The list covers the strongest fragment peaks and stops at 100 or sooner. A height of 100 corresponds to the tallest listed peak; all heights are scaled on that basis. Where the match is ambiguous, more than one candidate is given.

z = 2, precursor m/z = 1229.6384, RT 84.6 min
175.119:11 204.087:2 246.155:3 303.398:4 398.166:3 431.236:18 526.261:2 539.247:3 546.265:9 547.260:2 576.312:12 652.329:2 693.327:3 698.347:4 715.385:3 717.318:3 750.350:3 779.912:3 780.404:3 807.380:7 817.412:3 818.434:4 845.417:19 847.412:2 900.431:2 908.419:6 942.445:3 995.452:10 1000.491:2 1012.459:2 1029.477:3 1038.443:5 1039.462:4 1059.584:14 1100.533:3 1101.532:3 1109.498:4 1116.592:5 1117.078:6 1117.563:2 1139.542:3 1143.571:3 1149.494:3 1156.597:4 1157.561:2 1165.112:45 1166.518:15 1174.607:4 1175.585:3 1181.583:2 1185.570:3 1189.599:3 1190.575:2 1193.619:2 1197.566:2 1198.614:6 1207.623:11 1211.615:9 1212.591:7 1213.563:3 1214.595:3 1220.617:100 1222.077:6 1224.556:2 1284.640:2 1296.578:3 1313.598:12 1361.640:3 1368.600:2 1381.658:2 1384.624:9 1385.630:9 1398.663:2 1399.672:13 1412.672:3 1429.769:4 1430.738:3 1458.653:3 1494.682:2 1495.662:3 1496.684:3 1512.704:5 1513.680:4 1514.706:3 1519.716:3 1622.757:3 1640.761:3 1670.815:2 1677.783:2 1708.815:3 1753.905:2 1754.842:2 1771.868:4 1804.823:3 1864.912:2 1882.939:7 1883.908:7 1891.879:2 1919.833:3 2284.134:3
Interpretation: EPTTQITEEVRDQLLEASAATR [highly likely]
Calculated mass: 2457.2347 Da
Error: +11.2 ppm
Intensity explained: 44%
Cleavages seen: 10 of 21
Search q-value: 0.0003
Annotated peaks: 175.119 is y1+, 539.247 is b5-H2O+, 576.312 is y6+, 652.329 is b6-H2O+, 715.385 is y13++, 779.912 is y14++, 818.434 is y8+, 900.431 is b8+, 1012.459 is b9-NH3+, 1029.477 is b9+, 1059.584 is y10+, 1116.592 is y20++, 1156.597 is y11-H2O+, 1165.112 is y21++, 1174.607 is y11+, 1220.617 is parent-H2O++, 1284.640 is b11+, 1381.658 is b12-H2O+, 1399.672 is b12+, 1429.769 is y13+, 1670.815 is y15-NH3+, 1753.905 is b15+, 1771.868 is y16-NH3+, 1864.912 is b16-H2O+, 1882.939 is b16+, 2284.134 is b21+

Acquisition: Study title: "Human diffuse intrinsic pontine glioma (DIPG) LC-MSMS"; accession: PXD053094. Sample source (organism): Homo sapiens. Experimental condition: material: anti-Flag immunoprecipitate from whole-cell lysate; extract: Flag affinity pull-down, SDS-PAGE gel bands. Cleavage enzyme: trypsin. Instrument: Q Exactive HF (fragmentation by HCD).